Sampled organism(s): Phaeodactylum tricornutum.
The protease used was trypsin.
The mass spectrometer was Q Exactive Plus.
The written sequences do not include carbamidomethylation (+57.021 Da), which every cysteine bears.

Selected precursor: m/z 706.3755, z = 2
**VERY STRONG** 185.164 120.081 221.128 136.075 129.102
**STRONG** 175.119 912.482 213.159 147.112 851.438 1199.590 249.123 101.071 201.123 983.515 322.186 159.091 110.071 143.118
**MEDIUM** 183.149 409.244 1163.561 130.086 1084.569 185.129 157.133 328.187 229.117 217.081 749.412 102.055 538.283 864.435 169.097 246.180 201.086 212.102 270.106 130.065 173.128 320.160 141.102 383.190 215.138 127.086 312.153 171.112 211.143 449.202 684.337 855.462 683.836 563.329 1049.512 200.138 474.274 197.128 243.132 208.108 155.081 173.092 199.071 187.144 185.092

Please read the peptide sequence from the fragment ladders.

The 2+ precursor ion, m/z 706.3755, has neutral mass 1410.736 Da.

Beginning at water plus a proton (19.018), read the y ions from the C-terminus:
y1 147.112: +128.094 = K
y2 246.180: +99.068 = V
y3 409.244: +163.064 = Y
y4 538.283: +129.039 = E
y? 855.462: +317.179 = an unread stretch
y? 912.482: +57.020 = G
y? 983.515: +71.033 = A
y? 1084.569: +101.054 = T
y? 1199.590: +115.021 = D
Gap between the last y ion and the whole peptide (MH+): 212.15 = tentatively L/I + V, order unknown

The b series goes from the N-terminus, and its starting value is a proton (1.007):
b2 213.159: +212.152 = tentatively L/I + V, order unknown
b3 328.187: +115.028 = D

What the steps support is <gap 212.152>DTAG<gap 317.179>EYVK; they leave the rest open.

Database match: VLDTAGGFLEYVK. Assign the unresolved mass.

212.152: VL, 212.152 by calculation
317.179: GFL, 317.174 by calculation
Calculated mass 1410.739 Da; observed 1410.736 Da.

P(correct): 99%
Annotated peaks: imm E (102.055); imm F (120.081); y1-H2O (129.102); y1-NH3 (130.086); imm Y (136.075); y1 (147.112); a2 (185.164); b2 (213.159); y2 (246.180); b3 (328.187); y3 (409.244); y4 (538.283); y7 (855.462); y8 (912.482); y9 (983.515); y10 (1084.569); y11 (1199.590)